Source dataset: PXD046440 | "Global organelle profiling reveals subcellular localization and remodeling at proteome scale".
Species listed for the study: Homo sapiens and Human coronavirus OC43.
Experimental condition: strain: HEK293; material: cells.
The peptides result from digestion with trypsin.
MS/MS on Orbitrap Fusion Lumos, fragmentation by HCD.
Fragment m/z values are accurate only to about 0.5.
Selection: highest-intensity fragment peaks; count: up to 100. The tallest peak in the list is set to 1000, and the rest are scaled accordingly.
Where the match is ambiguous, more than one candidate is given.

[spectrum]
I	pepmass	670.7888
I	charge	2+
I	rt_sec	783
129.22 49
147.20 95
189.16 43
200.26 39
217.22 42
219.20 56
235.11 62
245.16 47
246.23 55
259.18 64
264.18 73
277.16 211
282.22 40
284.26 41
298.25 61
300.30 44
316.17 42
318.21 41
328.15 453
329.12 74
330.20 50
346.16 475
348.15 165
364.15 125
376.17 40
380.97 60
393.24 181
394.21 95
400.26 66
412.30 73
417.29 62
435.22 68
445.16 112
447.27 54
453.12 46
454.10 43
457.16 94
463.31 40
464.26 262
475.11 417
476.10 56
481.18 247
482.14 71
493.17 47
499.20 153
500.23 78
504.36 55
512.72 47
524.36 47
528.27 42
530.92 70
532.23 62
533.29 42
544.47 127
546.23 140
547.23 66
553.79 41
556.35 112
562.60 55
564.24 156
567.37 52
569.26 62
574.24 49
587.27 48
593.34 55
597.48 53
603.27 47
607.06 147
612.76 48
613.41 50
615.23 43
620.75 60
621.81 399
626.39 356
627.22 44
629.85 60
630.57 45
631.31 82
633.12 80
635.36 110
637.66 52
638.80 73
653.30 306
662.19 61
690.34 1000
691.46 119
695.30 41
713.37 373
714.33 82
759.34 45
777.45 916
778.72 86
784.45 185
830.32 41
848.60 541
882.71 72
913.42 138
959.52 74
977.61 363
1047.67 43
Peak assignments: 147.20 y1+, 189.16 a2+, 217.22 b2+, 246.23 y2+, 346.16 b3-H2O+, 364.15 b3+, 393.24 y3+, 447.27 y4-NH3+, 464.26 y4+, 475.11 b4-H2O+, 476.10 b4-H2O+ iso1, 493.17 b4+, 546.23 b5-H2O+, 564.24 b5+, 593.34 y5+, 690.34 y6+, 691.46 y6+ iso1, 777.45 y7+, 848.60 y8+, 959.52 y9-H2O+, 977.61 y9+
Sequence: ESM(ox)EASPEAM(ox)VK
Estimated probability: 99%
Other candidates: none close
Modified residues: oxidation on M3 and oxidation on M10
Molecular formula: C53H89N13O23S2
Calculated monoisotopic mass: 1339.5636 Da
Precursor error: -0.4 ppm
Bonds covered: 10 of 11
Protein match: MAP7 domain-containing protein 3 (MAP7D3, Q8IWC1)
Location: 436-447
Protein's organism: Homo sapiens
Precursor neutral mass: 1339.563 Da
Residues the ladder does not order: E1-S2